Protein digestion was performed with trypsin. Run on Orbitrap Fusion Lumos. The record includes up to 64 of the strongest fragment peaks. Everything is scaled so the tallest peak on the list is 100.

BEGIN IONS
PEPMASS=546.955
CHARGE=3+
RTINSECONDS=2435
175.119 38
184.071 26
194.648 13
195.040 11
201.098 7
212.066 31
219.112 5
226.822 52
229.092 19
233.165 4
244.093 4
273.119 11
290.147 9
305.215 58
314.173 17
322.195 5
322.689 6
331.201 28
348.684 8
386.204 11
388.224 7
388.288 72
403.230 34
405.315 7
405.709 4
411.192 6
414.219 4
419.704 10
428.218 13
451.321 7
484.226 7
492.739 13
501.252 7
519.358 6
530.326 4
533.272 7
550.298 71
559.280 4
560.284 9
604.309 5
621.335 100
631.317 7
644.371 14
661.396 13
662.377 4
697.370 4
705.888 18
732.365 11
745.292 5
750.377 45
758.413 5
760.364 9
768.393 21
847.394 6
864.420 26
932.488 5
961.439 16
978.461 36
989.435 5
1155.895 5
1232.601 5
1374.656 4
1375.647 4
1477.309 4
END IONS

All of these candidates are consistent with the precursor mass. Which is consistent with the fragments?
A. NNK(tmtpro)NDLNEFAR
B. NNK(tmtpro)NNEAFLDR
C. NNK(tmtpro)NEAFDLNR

B fits best.

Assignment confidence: 0.99
Ions assigned: 175.119 is y1 | 290.147 is y2 | 403.230 is y3 | 550.298 is y4 | 621.335 is y5 | 750.377 is y6 | 864.420 is y7 | 978.461 is y8 | 705.888 is y9++ | 229.092 is b2 | 661.396 is b3 | 331.201 is b3++ | 388.224 is b4++ | 273.119 is y2-NH3 | 386.204 is y3-NH3 | 533.272 is y4-NH3 | 604.309 is y5-NH3 | 732.365 is y6-H2O | 847.394 is y7-NH3 | 961.439 is y8-NH3 | 697.370 is y9-NH3++ | 212.066 is b2-NH3 | 644.371 is b3-NH3 | 322.195 is b3-H2O++ | 322.689 is b3-NH3++ | 758.413 is b4-NH3 | 501.252 is b6-NH3++ | 201.098 is a2 | 219.112 is int(AF) | 244.093 is int(NE) | 305.215 is intact tag